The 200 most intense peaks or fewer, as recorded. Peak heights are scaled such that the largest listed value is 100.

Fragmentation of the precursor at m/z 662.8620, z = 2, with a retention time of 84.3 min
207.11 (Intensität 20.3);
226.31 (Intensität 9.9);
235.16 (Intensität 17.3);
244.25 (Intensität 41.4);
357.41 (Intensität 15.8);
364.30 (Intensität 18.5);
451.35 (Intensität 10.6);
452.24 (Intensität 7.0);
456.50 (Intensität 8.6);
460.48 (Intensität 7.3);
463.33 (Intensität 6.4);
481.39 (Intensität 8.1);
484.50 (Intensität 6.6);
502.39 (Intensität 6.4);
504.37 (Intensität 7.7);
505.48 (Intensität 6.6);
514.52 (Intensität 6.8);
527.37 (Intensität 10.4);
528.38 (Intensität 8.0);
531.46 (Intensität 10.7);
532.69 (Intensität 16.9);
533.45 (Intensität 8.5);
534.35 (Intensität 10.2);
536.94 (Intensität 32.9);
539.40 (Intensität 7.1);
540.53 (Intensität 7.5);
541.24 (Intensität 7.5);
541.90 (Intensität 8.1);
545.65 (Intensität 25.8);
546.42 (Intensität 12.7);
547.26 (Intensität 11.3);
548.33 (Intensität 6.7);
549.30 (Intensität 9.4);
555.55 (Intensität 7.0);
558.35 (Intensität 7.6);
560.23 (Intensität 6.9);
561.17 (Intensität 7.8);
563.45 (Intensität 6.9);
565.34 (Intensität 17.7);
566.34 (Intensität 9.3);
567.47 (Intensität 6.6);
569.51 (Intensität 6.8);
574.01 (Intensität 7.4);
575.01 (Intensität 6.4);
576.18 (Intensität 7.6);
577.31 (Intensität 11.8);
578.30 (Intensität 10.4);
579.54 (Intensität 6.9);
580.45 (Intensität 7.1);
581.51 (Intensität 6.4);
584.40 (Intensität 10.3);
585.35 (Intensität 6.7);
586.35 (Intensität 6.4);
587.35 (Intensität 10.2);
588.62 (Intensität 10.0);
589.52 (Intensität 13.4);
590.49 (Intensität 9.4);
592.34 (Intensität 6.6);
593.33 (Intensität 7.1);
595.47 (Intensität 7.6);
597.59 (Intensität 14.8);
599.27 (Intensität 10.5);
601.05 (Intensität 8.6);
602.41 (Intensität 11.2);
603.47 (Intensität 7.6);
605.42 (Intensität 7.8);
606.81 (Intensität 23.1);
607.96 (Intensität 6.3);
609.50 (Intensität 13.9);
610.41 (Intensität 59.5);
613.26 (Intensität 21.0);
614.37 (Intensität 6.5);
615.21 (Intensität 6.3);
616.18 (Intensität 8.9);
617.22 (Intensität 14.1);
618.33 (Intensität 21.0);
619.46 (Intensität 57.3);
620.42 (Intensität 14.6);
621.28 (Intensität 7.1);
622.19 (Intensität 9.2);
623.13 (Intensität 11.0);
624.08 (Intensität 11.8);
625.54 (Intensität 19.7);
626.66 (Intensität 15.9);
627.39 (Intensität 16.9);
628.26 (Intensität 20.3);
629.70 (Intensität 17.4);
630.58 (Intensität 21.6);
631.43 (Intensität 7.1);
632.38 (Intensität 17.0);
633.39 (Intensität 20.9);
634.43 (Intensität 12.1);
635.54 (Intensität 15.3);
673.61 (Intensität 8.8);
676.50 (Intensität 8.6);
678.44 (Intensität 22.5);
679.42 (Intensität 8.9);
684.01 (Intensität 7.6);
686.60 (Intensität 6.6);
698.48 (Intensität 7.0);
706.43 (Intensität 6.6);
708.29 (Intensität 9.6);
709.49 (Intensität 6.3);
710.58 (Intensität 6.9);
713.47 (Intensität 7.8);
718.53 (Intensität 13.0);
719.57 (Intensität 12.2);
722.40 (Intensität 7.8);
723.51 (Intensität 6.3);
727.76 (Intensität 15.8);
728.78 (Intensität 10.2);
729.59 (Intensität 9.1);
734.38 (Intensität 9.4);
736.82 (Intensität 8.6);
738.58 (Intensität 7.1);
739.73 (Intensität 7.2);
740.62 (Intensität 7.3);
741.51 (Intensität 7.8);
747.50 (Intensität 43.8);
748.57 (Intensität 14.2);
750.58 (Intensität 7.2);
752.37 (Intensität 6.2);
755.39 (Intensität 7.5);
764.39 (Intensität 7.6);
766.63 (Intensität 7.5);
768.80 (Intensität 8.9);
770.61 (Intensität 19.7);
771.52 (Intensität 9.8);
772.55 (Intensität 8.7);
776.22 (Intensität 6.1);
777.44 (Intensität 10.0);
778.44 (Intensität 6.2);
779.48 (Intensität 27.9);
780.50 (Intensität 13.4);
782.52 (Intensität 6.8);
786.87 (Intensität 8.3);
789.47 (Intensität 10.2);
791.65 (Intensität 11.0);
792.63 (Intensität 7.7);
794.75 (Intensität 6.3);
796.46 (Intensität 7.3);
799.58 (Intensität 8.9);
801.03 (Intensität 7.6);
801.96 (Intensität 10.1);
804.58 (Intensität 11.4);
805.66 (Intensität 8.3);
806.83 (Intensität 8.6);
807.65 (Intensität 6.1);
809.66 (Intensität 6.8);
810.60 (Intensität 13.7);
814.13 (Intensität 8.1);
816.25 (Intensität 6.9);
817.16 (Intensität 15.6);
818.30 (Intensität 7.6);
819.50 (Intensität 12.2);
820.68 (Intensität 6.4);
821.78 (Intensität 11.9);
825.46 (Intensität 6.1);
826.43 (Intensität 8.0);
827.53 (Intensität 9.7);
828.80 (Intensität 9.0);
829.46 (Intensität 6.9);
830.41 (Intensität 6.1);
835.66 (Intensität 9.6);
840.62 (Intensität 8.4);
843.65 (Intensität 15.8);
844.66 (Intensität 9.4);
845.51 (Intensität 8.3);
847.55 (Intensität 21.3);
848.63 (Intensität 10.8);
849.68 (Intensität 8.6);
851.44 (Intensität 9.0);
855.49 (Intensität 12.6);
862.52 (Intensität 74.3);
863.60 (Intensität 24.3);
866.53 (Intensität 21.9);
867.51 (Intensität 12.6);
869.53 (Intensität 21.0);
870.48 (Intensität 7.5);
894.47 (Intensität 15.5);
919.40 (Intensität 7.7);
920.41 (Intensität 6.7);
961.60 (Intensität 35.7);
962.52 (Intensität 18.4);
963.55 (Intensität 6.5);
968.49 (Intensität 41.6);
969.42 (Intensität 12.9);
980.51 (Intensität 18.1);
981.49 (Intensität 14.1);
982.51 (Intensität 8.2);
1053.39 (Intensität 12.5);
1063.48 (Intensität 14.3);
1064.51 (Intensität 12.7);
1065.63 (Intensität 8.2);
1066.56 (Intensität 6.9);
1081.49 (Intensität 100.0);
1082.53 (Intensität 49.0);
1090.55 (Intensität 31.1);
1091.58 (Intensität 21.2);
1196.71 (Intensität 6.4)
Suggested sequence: SFEVDKYVLPK
ID confidence: 0.99
Modified residues: none
Formula: C63H97N13O18
Error: +1.5 ppm
Matched intensity: 28%
Backbone bonds with an ion: 8 of 10
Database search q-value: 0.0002
Order not shown by the fragments: S1-F2, P10-K11
Interpreted peaks:
244.25: y2
357.41: y3
456.50: y4
619.46: y5
747.50: y6
862.52: y7
961.60: y8
1090.55: y9
235.16: b2
364.30: b3
463.33: b4
706.43: b6
869.53: b7
968.49: b8
1081.49: b9
560.23: b5-H2O
851.44: b7-H2O
207.11: a2
620.42: y5 iso1
748.57: y6 iso1
863.60: y7 iso1
870.48: b7 iso1
962.52: y8 iso1
969.42: b8 iso1
1082.53: b9 iso1
1091.58: y9 iso1

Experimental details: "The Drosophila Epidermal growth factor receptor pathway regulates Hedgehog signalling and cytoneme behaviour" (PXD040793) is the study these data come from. Species: Drosophila melanogaster. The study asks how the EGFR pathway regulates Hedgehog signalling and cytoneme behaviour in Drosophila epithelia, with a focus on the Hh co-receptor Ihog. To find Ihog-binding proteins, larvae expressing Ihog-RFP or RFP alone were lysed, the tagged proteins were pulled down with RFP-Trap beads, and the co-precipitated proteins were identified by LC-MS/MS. The sample: material: whole larvae; genotype: act-Gal4, Gal80ts > UAS-Ihog-RFP; treatment: RFP-Trap pull-down of Ihog-RFP; time: 18 h transgene expression; extract: RFP-Trap immunoprecipitate. Protein cleavage by trypsin. MS/MS on LTQ Orbitrap Velos, fragmentation by CID. Low-resolution MS/MS; allow 0.5 m/z on fragment masses.